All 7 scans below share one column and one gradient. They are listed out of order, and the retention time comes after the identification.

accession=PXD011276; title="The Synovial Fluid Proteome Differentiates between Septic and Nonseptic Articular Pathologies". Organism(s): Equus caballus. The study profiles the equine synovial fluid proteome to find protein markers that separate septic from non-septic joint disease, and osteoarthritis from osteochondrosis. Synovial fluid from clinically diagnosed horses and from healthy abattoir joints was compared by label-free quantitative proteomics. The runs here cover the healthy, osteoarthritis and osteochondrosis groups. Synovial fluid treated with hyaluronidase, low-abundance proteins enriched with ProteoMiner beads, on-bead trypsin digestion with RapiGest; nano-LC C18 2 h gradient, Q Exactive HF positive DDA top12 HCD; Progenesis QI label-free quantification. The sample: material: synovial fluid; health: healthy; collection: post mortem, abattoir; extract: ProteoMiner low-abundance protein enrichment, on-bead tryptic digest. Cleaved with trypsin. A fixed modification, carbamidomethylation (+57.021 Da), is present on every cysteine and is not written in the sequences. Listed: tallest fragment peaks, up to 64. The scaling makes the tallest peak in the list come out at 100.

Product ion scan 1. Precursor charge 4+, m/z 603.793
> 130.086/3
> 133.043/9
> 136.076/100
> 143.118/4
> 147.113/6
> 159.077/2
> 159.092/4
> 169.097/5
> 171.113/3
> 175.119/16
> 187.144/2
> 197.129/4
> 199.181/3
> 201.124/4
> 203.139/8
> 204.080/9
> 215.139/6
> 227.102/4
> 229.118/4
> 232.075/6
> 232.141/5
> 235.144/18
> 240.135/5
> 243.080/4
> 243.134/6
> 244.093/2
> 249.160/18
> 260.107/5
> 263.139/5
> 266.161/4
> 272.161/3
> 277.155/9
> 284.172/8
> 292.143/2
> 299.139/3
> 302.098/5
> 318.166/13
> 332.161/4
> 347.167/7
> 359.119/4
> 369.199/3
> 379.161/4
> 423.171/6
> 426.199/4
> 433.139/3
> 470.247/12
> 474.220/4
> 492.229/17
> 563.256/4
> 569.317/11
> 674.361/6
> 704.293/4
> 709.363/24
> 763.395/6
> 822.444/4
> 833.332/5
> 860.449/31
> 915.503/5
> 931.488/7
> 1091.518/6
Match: TGLEMGDELLYVCAPGHVTGHR (firm, 99%)
Interpreted peaks: immonium C(cam) (133.043); immonium Y (136.076); int. GL-CO (143.118); b2+ (159.077); int. AP (169.097); int. GL (171.113); y1+ (175.119); int. VT (201.124); int. CA-CO (204.080); int. LE-CO (215.139); int. CA (232.075); int. YV-CO (235.144); int. LE (243.134); int. LY-CO (249.160); int. VC (260.107); int. YV (263.139); b3+ (272.161); int. LY (277.155); int. PGH (292.143); int. GDE (302.098); y3+ (369.199); int. YVC (423.171); int. EMGD (433.139); y4+ (470.247); y5+ (569.317); b7+ (704.293); y7+ (763.395); b8+ (833.332); y8+ (860.449); y9+ (931.488); y10+ (1091.518)
RT: 44.8 min

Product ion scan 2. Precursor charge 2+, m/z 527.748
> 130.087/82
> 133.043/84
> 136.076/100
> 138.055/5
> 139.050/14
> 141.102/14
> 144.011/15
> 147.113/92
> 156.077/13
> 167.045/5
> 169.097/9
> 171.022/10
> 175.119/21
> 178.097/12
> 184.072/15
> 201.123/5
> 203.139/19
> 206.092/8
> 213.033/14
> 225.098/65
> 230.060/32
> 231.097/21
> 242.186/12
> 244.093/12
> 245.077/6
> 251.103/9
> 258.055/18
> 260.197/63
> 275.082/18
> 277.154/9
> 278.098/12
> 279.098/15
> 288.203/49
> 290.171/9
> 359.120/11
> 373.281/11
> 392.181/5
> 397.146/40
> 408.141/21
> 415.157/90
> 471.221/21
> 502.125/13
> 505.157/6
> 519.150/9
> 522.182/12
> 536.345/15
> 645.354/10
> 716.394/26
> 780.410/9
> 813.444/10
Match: CNEDYILK (firm, 99%)
Interpreted peaks: y1-NH3+ (130.087); a1+ (133.043); immonium Y (136.076); y1+ (147.113); y2-H2O+ (242.186); int. NE (244.093); int. ED (245.077); int. DY-CO (251.103); b2-NH3+ (258.055); y2+ (260.197); b2+ (275.082); int. YI (277.154); int. DY (279.098); int. NED (359.120); y3+ (373.281); int. DYI (392.181); int. EDY (408.141); b4-NH3+ (502.125); b4+ (519.150); int. NEDY (522.182); y4+ (536.345); y6+ (780.410)
RT: 30.3 min

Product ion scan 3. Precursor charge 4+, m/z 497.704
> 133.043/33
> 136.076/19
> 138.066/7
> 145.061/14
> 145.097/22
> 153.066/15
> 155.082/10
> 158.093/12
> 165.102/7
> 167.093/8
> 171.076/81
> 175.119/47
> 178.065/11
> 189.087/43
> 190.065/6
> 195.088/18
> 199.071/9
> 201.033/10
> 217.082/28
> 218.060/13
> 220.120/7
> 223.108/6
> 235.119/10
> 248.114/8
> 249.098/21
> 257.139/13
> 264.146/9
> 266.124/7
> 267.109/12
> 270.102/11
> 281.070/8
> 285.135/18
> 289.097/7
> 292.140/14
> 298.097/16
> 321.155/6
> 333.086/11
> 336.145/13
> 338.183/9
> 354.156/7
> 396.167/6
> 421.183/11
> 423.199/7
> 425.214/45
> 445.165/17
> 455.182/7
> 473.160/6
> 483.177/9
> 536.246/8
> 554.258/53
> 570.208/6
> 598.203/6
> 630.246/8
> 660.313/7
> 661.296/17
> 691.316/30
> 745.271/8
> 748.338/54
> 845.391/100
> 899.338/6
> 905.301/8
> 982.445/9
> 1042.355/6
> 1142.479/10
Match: TDGCQHFCHPGHESYR (firm, 99%)
Interpreted peaks: immonium C(cam) (133.043); immonium Y (136.076); int. PG (155.082); y1-NH3+ (158.093); int. GH-CO (167.093); y1+ (175.119); a2+ (189.087); int. GC-CO (190.065); int. GH (195.088); b2-H2O+ (199.071); b2+ (217.082); int. GC (218.060); int. HP (235.119); int. HE-H2O (249.098); int. HF-CO (257.139); int. QH (266.124); int. HE (267.109); int. CH-CO (270.102); int. HF (285.135); int. CQ (289.097); int. HPG (292.140); int. CH (298.097); y2-NH3+ (321.155); int. DGC (333.086); y2+ (338.183); int. PGHE (421.183); y7++ (423.199); y3+ (425.214); int. HFC (445.165); int. GCQH (483.177); y4-H2O+ (536.246); y4+ (554.258); y5+ (691.316); y6+ (748.338); y7+ (845.391); y8+ (982.445); y9+ (1142.479)
RT: 17.4 min

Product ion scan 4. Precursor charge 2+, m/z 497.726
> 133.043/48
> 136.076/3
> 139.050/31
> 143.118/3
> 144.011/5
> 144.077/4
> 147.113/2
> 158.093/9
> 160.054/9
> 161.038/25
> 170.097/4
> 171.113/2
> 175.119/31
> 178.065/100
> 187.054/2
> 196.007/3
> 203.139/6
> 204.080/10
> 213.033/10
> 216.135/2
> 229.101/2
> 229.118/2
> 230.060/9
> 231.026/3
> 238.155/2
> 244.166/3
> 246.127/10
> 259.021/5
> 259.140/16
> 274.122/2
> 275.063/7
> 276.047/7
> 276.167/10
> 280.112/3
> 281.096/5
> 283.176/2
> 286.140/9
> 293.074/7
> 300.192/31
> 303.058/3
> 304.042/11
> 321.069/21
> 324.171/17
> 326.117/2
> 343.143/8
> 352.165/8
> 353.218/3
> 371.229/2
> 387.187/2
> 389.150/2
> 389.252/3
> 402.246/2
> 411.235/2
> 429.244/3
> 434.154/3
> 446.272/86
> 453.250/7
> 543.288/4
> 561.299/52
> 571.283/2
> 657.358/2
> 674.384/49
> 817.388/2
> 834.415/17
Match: CCLDGLTR (firm, 99%)
Interpreted peaks: a1+ (133.043); int. GL-CO (143.118); y1-NH3+ (158.093); int. GL (171.113); y1+ (175.119); int. LD (229.118); int. CL-CO (246.127); y2-NH3+ (259.140); int. CL (274.122); y2+ (276.167); int. LDG (286.140); a2+ (293.074); b2-H2O+ (303.058); b2+ (321.069); int. DGLT (387.187); int. CLD (389.150); y3+ (389.252); y4-NH3+ (429.244); b3+ (434.154); y4+ (446.272); y5-H2O+ (543.288); y5+ (561.299); y6-NH3+ (657.358); y6+ (674.384); y7-NH3+ (817.388); y7+ (834.415)
RT: 28.9 min

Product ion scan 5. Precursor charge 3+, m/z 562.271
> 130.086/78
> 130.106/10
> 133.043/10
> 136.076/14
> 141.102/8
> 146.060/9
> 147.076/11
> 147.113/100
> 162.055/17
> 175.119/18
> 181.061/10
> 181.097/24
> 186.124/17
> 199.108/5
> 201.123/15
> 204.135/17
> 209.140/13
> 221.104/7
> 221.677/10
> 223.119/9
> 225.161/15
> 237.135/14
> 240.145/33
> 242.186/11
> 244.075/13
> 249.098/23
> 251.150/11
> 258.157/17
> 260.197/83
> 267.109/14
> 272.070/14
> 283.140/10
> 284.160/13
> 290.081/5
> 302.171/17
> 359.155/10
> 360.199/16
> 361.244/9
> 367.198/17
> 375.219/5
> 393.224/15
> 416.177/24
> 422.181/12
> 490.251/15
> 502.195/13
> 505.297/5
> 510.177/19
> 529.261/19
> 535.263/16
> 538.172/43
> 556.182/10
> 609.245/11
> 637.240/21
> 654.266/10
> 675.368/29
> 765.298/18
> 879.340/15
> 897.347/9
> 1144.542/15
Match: ECEHVQNLGKDDLK (firm, 99%)
Interpreted peaks: y1-NH3+ (130.086); immonium C(cam) (133.043); y1+ (147.113); int. GK (186.124); int. HV-CO (209.140); int. HV (237.135); y2-H2O+ (242.186); int. EH-H2O (249.098); y2+ (260.197); int. EH (267.109); b2-H2O+ (272.070); b2+ (290.081); int. KDD (359.155); int. GKDD (416.177); y4+ (490.251); b4-H2O+ (538.172); b4+ (556.182); b5-H2O+ (637.240); y6+ (675.368); b6-H2O+ (765.298); b7-H2O+ (879.340); b7+ (897.347)
RT: 20.8 min

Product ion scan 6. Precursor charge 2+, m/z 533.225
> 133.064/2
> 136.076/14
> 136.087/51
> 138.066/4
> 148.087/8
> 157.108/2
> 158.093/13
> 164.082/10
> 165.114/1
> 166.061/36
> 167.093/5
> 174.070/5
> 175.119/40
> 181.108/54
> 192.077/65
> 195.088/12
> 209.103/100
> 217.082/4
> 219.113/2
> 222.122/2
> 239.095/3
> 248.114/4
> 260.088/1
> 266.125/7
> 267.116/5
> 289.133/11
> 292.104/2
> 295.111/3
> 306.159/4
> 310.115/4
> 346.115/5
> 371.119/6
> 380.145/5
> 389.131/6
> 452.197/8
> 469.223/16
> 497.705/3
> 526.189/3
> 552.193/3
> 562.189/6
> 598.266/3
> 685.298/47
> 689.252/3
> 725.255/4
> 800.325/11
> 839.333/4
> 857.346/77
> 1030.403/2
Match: AHGDSEYMR (firm, 99%)
Interpreted peaks: immonium Y (136.076); y1-H2O+ (157.108); y1-NH3+ (158.093); int. HG-CO (167.093); y1+ (175.119); a2+ (181.108); int. HG (195.088); b2+ (209.103); int. SE (217.082); b3-H2O+ (248.114); int. GDS (260.088); b3+ (266.125); int. YM-CO (267.116); y2-NH3+ (289.133); int. YM (295.111); y2+ (306.159); int. HGD (310.115); int. SEY (380.145); int. GDSE (389.131); y3-NH3+ (452.197); y3+ (469.223); y8++ (497.705); y4+ (598.266); y5+ (685.298); y6+ (800.325); y7-H2O+ (839.333); y7+ (857.346)
RT: 15.1 min

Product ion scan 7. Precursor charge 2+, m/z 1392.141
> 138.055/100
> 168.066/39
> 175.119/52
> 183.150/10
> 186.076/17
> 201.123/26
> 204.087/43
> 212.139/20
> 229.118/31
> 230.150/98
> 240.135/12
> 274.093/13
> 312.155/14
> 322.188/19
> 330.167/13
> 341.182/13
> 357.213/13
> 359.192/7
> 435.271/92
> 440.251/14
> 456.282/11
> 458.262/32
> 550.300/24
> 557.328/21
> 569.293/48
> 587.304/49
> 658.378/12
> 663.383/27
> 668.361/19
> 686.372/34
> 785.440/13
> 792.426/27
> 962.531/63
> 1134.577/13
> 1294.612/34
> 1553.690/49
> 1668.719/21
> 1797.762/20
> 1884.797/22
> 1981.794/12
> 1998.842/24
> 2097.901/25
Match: EVTKEVVNSEDGSDCGDAVELDLFR (firm, 99%)
Interpreted peaks: y1+ (175.119); a2+ (201.123); int. TK-H2O (212.139); b2+ (229.118); int. TK (230.150); b3-H2O+ (312.155); y2+ (322.188); b3+ (330.167); int. TKE-H2O (341.182); int. KEV (357.213); int. TKE (359.192); y3+ (435.271); b4-H2O+ (440.251); int. KEVV (456.282); b4+ (458.262); y4+ (550.300); b5-H2O+ (569.293); b5+ (587.304); a6+ (658.378); y5+ (663.383); b6-H2O+ (668.361); b6+ (686.372); b7+ (785.440); y6+ (792.426); y8+ (962.531); y10+ (1134.577); y11+ (1294.612); y14+ (1553.690); y15+ (1668.719); y16+ (1797.762); y17+ (1884.797); y18-NH3+ (1981.794); y18+ (1998.842); y19+ (2097.901)
RT: 49.9 min